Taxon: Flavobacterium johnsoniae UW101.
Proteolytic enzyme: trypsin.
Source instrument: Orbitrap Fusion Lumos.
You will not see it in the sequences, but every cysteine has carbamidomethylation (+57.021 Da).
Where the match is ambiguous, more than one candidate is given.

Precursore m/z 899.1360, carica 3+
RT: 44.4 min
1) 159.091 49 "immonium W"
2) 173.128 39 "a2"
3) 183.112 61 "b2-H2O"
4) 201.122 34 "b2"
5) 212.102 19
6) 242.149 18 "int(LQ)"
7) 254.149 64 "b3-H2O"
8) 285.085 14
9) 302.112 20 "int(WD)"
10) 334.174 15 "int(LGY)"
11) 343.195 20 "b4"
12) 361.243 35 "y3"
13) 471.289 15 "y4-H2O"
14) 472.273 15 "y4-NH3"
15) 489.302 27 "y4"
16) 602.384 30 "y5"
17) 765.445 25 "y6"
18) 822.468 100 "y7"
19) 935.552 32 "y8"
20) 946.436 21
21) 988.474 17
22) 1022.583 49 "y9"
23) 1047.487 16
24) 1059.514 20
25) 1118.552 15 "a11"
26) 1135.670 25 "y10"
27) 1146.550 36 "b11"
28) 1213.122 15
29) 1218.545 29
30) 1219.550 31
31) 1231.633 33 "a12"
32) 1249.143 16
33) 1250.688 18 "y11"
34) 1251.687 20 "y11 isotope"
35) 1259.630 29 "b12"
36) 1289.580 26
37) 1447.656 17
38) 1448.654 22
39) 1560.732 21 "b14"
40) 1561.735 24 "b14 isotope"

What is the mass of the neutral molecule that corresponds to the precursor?
Computed: 2694.386 Da. Method: (m/z − 1.00728) × 3.

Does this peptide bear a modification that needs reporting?
No reportable modification.

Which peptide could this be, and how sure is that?
  ISAAGNTDRPYLWDLSLGYLQTLK [0.99]

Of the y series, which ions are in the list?
y3, y4, y5, y6, y7, y8, y9, y10 and y11.